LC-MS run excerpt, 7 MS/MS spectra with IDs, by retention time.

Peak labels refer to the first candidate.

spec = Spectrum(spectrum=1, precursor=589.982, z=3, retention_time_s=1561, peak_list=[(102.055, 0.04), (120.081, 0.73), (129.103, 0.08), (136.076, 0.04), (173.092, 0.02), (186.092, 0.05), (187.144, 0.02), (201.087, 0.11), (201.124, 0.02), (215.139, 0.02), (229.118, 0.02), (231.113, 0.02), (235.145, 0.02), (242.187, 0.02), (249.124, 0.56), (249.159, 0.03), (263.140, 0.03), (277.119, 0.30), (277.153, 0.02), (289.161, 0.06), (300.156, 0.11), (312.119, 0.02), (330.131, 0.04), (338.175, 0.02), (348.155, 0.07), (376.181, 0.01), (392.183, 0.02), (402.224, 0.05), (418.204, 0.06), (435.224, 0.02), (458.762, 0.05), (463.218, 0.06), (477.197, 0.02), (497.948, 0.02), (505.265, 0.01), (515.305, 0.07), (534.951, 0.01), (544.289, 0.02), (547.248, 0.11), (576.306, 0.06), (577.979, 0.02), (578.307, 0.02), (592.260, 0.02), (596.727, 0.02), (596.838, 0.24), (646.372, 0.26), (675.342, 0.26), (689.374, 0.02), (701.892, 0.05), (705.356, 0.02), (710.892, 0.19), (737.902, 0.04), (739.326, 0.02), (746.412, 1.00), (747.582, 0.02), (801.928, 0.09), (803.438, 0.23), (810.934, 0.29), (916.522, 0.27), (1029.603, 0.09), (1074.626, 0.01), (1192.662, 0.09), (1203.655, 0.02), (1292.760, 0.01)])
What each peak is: 102.055 = imm E, 120.081 = imm F, 136.076 = imm Y, 173.092 = EA-CO internal, 201.087 = EA internal, 201.124 = EV-CO internal, 229.118 = EV internal, 235.145 = VY-CO internal, 242.187 = LK internal, 249.124 = a2, 249.159 = YI-CO internal, 263.140 = VY internal, 277.119 = b2, 277.153 = YI internal, 289.161 = y3, 300.156 = AEV internal, 312.119 = EAE-H2O internal, 330.131 = EAE internal, 338.175 = y6^2, 348.155 = b3, 392.183 = EVY internal, 402.224 = y7^2, 418.204 = y4, 458.762 = y8^2, 463.218 = AEVY internal, 477.197 = b4, 505.265 = EVYI internal, 515.305 = y9^2, 547.248 = y5, 596.838 = y10^2, 646.372 = y11^2, 675.342 = y6, 701.892 = y12-H2O^2, 710.892 = y12^2, 737.902 = y13-NH3^2, 739.326 = b6, 746.412 = y13^2, 801.928 = y14-H2O^2, 803.438 = y7, 810.934 = y14^2, 916.522 = y8, 1029.603 = y9, 1192.662 = y10
Suggested sequence: FEAEVYILKKEEGGR [99%]
Formula: C80H126N20O25; Observed mass: 1766.924 Da

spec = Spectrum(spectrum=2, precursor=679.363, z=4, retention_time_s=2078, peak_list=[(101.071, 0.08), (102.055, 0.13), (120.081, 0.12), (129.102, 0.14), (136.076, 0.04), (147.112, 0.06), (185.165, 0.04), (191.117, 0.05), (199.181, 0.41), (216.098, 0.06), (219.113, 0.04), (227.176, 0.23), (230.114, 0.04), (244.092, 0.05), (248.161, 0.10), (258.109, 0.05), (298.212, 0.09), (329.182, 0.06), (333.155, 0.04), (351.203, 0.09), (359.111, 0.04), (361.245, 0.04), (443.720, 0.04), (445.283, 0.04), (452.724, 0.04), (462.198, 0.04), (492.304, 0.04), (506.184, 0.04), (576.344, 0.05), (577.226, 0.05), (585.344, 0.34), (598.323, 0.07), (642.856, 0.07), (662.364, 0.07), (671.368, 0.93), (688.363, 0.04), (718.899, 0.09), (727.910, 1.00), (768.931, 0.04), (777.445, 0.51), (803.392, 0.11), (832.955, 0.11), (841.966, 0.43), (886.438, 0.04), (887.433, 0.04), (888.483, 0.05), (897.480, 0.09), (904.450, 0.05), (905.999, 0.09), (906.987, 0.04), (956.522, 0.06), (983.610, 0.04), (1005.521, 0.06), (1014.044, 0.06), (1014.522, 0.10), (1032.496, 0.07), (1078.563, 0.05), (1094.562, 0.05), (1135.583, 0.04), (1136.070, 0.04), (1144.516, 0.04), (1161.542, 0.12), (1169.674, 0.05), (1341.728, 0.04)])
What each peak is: 101.071 = imm Q, 102.055 = imm E, 120.081 = imm F, 129.102 = y1-H2O, 147.112 = y1, 191.117 = AF-CO internal, 199.181 = a2, 216.098 = NE-CO internal, 219.113 = AF internal, 227.176 = b2, 230.114 = TQ internal, 244.092 = NE internal, 248.161 = y2, 258.109 = QE internal, 298.212 = b3, 333.155 = AFN internal, 361.245 = y3, 445.283 = b4, 462.198 = AFNE internal, 492.304 = y9^2, 576.344 = y10-H2O^2, 585.344 = y10^2, 642.856 = y11^2, 662.364 = y12-H2O^2, 671.368 = y12^2, 688.363 = b6, 718.899 = y13-H2O^2, 727.910 = y13^2, 768.931 = y14-NH3^2, 777.445 = y14^2, 803.392 = b7, 832.955 = y15-H2O^2, 841.966 = y15^2, 886.438 = b8-H2O, 897.480 = y16-NH3^2, 904.450 = b8, 905.999 = y16^2, 956.522 = y17^2, 983.610 = y9, 1005.521 = y18-NH3^2, 1014.044 = y18^2, 1032.496 = b9, 1078.563 = y19^2, 1135.583 = y20^2, 1144.516 = b10-NH3, 1161.542 = b10, 1169.674 = y10, 1341.728 = y12
Suggested sequence: LIAFNEDTQEVIGDWGPRPSKLTK [99%]
Formula: C122H192N32O38; Observed mass: 2713.423 Da

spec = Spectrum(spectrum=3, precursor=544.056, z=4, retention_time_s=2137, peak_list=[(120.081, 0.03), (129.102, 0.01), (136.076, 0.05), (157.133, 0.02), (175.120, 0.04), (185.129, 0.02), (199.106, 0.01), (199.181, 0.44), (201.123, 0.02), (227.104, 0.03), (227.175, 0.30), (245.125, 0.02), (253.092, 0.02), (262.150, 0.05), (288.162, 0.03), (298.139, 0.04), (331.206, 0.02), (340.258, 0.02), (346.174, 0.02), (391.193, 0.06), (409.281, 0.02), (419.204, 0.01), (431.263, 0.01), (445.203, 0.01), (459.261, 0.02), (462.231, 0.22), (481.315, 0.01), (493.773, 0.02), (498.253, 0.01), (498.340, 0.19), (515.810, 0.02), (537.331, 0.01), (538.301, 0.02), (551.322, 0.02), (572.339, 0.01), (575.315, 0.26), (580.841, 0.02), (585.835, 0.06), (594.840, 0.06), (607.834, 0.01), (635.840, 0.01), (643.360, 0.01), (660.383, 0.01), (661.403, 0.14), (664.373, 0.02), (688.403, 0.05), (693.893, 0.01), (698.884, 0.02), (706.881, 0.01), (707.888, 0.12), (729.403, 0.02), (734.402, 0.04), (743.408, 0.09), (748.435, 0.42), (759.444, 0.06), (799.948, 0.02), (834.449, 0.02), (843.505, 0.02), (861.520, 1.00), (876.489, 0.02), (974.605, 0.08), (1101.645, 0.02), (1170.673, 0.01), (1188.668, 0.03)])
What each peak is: 120.081 = imm F, 175.120 = y1, 245.125 = y2-NH3, 262.150 = y2, 288.162 = y5^2, 298.139 = PEA internal, 391.193 = y3, 419.204 = b3, 445.203 = y4-NH3, 459.261 = b8^2, 462.231 = y4, 515.810 = b9^2, 551.322 = b10^2, 575.315 = y5, 585.835 = b11-H2O^2, 594.840 = b11^2, 643.360 = b12^2, 660.383 = b5, 688.403 = y6, 698.884 = b13-H2O^2, 707.888 = b13^2, 729.403 = b6-H2O, 734.402 = b14-H2O^2, 743.408 = b14^2, 759.444 = y7, 799.948 = b15^2, 1101.645 = b10, 1170.673 = b11-H2O, 1188.668 = b11
Suggested sequence: RFDKISIGLASPEAILAESR [99%]
Formula: C96H161N27O30; Observed mass: 2172.195 Da
Looks chimeric with: IILSYPIIR [z=2] - 227.175 = b2, 340.258 = b3, 498.340 = y4, 661.403 = y5, 748.435 = y6, 861.520 = y7, 974.605 = y8

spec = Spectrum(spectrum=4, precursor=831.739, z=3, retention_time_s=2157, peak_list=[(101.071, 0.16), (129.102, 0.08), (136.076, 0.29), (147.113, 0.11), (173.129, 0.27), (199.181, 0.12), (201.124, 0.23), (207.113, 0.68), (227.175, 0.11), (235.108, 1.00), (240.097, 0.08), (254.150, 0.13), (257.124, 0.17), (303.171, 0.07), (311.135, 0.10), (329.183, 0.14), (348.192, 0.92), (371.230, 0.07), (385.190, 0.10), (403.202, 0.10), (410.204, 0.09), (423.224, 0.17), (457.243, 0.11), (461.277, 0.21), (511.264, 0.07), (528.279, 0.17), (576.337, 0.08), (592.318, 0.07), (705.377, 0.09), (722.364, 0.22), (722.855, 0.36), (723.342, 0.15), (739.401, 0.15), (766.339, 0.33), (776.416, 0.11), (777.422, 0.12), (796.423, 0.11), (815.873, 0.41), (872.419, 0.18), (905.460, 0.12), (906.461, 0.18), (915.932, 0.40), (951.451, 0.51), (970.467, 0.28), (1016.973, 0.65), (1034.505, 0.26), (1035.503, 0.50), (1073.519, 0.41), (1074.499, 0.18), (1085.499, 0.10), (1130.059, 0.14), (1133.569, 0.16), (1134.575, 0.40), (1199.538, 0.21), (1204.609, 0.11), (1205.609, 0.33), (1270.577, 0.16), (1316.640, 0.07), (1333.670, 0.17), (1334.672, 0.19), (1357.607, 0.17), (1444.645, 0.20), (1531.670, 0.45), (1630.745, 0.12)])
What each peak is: 129.102 = y1-H2O, 136.076 = imm Y, 147.113 = y1, 199.181 = LL-CO internal, 207.113 = a2, 227.175 = LL internal, 235.108 = b2, 348.192 = b3, 371.230 = ASLV internal, 403.202 = LMAS internal, 423.224 = y3, 461.277 = b4, 592.318 = b5, 739.401 = y6, 766.339 = y14^2, 796.423 = y7, 815.873 = y15^2, 872.419 = y16^2, 915.932 = y17^2, 951.451 = y18^2, 970.467 = y8, 1016.973 = y19^2, 1073.519 = y20^2, 1085.499 = y9, 1130.059 = y21^2, 1199.538 = y10, 1270.577 = y11, 1357.607 = y12, 1444.645 = y13, 1531.670 = y14, 1630.745 = y15
Suggested sequence: AYLLMASLVSSSANDC[+71.0371]GSTKFEK [90%]
Observed mass: 2492.195 Da
Looks chimeric with: SIQQAVEEAEATSGLK [z=2] - 201.124 = b2, 329.183 = b3, 457.243 = b4, 528.279 = b5, 576.337 = y6, 705.377 = y7, 776.416 = y8, 905.460 = y9, 1034.505 = y10, 1133.569 = y11, 1204.609 = y12

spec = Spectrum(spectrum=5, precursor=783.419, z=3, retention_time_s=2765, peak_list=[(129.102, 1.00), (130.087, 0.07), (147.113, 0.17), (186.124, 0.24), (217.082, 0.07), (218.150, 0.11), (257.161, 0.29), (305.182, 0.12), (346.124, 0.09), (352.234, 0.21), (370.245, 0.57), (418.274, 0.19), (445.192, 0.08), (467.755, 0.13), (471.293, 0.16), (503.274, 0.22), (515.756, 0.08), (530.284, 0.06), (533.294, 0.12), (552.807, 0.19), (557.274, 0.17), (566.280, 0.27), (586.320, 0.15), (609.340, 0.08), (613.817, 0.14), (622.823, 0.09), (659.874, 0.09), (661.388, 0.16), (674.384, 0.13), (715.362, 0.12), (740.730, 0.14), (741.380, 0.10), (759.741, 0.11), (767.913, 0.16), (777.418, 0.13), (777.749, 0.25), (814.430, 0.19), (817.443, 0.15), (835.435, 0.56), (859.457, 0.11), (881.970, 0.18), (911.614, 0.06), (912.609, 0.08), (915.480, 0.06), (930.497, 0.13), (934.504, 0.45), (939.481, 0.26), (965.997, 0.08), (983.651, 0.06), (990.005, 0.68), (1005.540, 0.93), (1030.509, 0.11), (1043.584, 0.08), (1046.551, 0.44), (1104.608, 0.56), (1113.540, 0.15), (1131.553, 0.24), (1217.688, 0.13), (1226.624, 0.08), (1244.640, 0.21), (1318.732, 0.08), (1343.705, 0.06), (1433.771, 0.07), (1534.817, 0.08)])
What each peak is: 129.102 = y1-H2O, 130.087 = y1-NH3, 147.113 = y1, 186.124 = GK internal, 217.082 = TD internal, 218.150 = y2, 257.161 = b3, 305.182 = y3, 346.124 = TDE internal, 352.234 = b4-H2O, 370.245 = b4, 445.192 = TDEV internal, 467.755 = y8^2, 471.293 = b5, 503.274 = y9^2, 515.756 = b10^2, 533.294 = y5, 552.807 = y10^2, 557.274 = b11-H2O^2, 566.280 = b11^2, 586.320 = b6, 613.817 = b12-H2O^2, 622.823 = b12^2, 659.874 = y12^2, 661.388 = y6, 715.362 = b7, 740.730 = y20^3, 759.741 = y21^3, 767.913 = y14^2, 777.418 = precursor-H2O^3, 777.749 = precursor-NH3^3, 814.430 = b8, 817.443 = y15^2, 835.435 = y7, 881.970 = y16^2, 915.480 = b9, 934.504 = y8, 939.481 = y17^2, 965.997 = b18^2, 990.005 = y18^2, 1005.540 = y9, 1030.509 = b10, 1046.551 = y19^2, 1104.608 = y10, 1113.540 = b11-H2O, 1131.553 = b11, 1217.688 = y11, 1226.624 = b12-H2O, 1244.640 = b12, 1318.732 = y12, 1343.705 = b13, 1433.771 = y13, 1534.817 = y14
Suggested sequence: AGKLTDEVTDTLVAVC[+71.0371]KDLSAK [90%]
Observed mass: 2347.235 Da

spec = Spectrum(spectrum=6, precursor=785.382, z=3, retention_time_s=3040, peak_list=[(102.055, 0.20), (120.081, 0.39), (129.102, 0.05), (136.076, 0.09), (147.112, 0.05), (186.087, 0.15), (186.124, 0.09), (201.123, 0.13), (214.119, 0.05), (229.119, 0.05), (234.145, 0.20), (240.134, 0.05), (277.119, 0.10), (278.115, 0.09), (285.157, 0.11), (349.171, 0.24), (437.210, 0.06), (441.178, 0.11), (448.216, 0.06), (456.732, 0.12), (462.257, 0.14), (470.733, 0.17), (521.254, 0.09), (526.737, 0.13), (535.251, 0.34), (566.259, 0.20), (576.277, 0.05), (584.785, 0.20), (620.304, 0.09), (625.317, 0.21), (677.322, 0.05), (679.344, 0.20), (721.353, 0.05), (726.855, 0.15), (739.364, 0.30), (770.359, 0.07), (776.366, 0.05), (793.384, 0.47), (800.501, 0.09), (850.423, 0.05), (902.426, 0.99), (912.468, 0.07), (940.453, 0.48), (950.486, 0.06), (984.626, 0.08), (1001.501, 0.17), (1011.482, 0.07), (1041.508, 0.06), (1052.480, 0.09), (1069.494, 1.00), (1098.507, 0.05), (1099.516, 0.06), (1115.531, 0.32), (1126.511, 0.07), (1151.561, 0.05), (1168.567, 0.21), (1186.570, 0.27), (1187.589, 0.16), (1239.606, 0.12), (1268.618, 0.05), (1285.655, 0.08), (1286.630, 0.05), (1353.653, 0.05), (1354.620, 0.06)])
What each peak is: 102.055 = imm E, 120.081 = imm F, 129.102 = y1-H2O, 136.076 = imm Y, 147.112 = y1, 186.087 = AN internal, 186.124 = NV-CO internal, 201.123 = a2, 214.119 = NV internal, 229.119 = b2, 234.145 = y2, 277.119 = FE internal, 278.115 = YN internal, 285.157 = VAN internal, 349.171 = y3, 437.210 = b4, 441.178 = YNY internal, 448.216 = ANVY internal, 462.257 = y4, 470.733 = b8^2, 526.737 = b9-NH3^2, 535.251 = b9^2, 566.259 = b5, 576.277 = b10-NH3^2, 584.785 = b10^2, 620.304 = b11^2, 625.317 = y5, 677.322 = b12^2, 679.344 = b6, 721.353 = y6-H2O, 726.855 = b13^2, 739.364 = y6, 776.366 = b7-NH3, 793.384 = b7, 902.426 = y7, 940.453 = b8, 1001.501 = y8, 1052.480 = b9-NH3, 1069.494 = b9, 1098.507 = y9-NH3, 1099.516 = y9-NH3+i, 1115.531 = y9, 1168.567 = b10, 1186.570 = y10, 1239.606 = b11, 1268.618 = y11-NH3, 1285.655 = y11, 1353.653 = b12
Suggested sequence: DIAHELNFEVANVYNYIDSK [99%]
Formula: C106H156N26O35; Observed mass: 2353.124 Da

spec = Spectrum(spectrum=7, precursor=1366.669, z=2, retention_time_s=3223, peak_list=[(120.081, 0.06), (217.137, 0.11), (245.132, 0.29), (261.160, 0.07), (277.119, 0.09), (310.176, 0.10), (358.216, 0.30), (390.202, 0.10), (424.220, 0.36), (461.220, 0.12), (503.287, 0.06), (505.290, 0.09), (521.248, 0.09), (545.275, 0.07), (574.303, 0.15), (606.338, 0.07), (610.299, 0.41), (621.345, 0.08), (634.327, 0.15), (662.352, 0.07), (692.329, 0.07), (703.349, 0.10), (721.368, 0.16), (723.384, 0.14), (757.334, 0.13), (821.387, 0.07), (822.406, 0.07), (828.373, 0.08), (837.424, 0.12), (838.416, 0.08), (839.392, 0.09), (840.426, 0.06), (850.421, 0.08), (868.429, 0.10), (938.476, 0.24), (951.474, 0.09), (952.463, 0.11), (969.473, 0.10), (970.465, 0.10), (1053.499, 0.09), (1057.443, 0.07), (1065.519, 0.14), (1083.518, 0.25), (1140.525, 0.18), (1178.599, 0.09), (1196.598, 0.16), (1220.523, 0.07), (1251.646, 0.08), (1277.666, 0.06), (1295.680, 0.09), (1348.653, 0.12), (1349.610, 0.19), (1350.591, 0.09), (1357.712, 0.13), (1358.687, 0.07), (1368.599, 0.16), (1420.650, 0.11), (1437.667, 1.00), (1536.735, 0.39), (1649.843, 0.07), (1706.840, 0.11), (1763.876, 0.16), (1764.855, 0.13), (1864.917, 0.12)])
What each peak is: 120.081 = imm F, 217.137 = a2, 245.132 = b2, 261.160 = LF internal, 277.119 = FE internal, 310.176 = y2, 358.216 = b3, 390.202 = LFE internal, 424.220 = y3, 503.287 = LLFE internal, 505.290 = b4, 610.299 = y4, 634.327 = b5, 703.349 = b6-H2O, 721.368 = b6, 723.384 = y5, 837.424 = y6, 850.421 = b7-H2O, 868.429 = b7, 938.476 = y7, 951.474 = b8-H2O, 969.473 = b8, 1053.499 = y8, 1065.519 = b10-H2O, 1083.518 = b10, 1140.525 = y9, 1178.599 = b11-H2O, 1196.598 = b11, 1277.666 = b12-H2O, 1295.680 = b12, 1349.610 = y11-NH3, 1420.650 = y12-NH3, 1437.667 = y12, 1536.735 = y13, 1706.840 = y15, 1763.876 = y16, 1864.917 = y17
Suggested sequence: MLLFESFTGGLVAPESDTNLWNYK [99%]
Formula: C126H186N28O38S; Observed mass: 2731.323 Da

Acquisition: Species in the dataset: Cellulophaga lytica and Pseudosulfitobacter pseudonitzschiae. Experimental condition: material: cells from agar colonies; medium: RMAR agar (1.2% agar). The sample was digested using trypsin. These are HCD spectra acquired on Orbitrap Exploris 480.